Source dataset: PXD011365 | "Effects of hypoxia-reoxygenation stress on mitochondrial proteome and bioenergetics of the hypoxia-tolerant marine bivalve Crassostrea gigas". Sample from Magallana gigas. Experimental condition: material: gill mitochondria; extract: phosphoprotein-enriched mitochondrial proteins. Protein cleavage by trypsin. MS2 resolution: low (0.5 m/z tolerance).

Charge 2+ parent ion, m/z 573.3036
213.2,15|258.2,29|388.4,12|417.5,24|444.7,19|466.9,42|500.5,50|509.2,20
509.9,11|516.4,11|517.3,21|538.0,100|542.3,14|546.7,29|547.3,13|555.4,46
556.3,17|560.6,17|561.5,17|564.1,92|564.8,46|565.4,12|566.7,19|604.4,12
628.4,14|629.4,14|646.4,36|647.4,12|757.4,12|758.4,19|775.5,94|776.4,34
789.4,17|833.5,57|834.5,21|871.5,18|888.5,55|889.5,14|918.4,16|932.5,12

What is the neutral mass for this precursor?
It comes to 1144.593 Da, via (m/z − 1.00728) × 2.

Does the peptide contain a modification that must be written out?
No, none to report.

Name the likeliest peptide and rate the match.
AGEIEEELKK
Confidence: secure

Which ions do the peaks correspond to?
y4 (517.3), y5 (646.4), y6 (775.5), y7 (888.5), y9(2+) (538.0), b3 (258.2), b7 (758.4), b8 (871.5), y5-H2O (628.4), y3 or y6(2+) (388.4), prec-H2O(2+) (564.1), y5+i (647.4), y6+i (776.4), y7+i (889.5)

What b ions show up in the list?
b3, b7 and b8.

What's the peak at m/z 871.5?
The ion b8 accounts for m/z 871.5: the first 8 residues (AGEIEEEL), charge 1+.